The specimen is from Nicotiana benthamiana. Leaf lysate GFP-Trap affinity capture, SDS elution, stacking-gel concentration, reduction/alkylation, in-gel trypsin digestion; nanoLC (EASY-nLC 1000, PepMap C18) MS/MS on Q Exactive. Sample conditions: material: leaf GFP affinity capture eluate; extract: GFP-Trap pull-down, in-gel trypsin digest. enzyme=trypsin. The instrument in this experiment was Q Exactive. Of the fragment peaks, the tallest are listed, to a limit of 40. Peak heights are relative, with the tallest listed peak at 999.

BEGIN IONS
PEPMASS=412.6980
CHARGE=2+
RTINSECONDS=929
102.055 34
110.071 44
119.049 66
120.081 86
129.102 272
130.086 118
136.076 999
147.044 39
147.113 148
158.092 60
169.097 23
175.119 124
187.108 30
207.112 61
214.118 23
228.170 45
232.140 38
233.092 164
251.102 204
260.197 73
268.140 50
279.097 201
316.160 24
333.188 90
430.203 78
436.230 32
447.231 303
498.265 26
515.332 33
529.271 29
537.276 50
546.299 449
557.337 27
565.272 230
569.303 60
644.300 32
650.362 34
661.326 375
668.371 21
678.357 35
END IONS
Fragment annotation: 175.119 [y1] | 232.140 [y2] | 333.188 [y3] | 447.231 [y4] | 546.299 [y5] | 661.326 [y6] | 279.097 [b2] | 158.092 [y1-NH3] | 316.160 [y3-NH3] | 430.203 [y4-NH3] | 529.271 [y5-NH3] | 644.300 [y6-NH3] | 251.102 [a2] | 214.118 [internal VN] | 136.076 [imm. Y]
Leading candidate: YDVNTGR (prob. 99%)
Calculated mass: 823.3824 Da
Error: -1.2 ppm
Intensity explained: 63%
Bond coverage: 6 of 6
Neutral mass: 823.381 Da
Residues the ladder does not order: none